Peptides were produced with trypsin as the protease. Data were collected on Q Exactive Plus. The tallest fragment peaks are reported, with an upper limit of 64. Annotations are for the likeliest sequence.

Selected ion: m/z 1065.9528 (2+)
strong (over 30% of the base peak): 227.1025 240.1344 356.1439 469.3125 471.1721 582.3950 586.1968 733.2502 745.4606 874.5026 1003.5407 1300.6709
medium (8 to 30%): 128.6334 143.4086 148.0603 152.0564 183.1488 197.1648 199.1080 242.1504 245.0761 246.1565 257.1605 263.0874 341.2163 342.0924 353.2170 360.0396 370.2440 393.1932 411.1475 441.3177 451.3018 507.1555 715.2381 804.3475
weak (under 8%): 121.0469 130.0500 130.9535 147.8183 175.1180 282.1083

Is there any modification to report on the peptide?
Yes. On the peptide: phosphorylation on S10.

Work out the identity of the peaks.
y1-H2O: 130.0500
y1: 148.0603
internal PE-CO: 199.1080
internal PE: 227.1025
b2-NH3: 240.1344
internal QL: 242.1504
y2-H2O: 245.0761
b2: 257.1605
y2: 263.0874
internal QLV: 341.2163
b3-NH3: 353.2170
internal PEE: 356.1439
b3: 370.2440
a4: 441.3177
b4-H2O: 451.3018
b4: 469.3125
internal DPEE: 471.1721
y4: 507.1555
b5: 582.3950
internal PEEDD: 586.1968
y6-H2O: 715.2381
y6: 733.2502
b6: 745.4606
b7: 874.5026
b8: 1003.5407
b11-H3PO4: 1300.6709

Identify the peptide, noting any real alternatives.
KQLVIYEEIS[Phospho]DPEEDDE
Conf.: 99%

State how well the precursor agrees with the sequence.
Calculated m/z: 1065.9538; error: -0.9 ppm.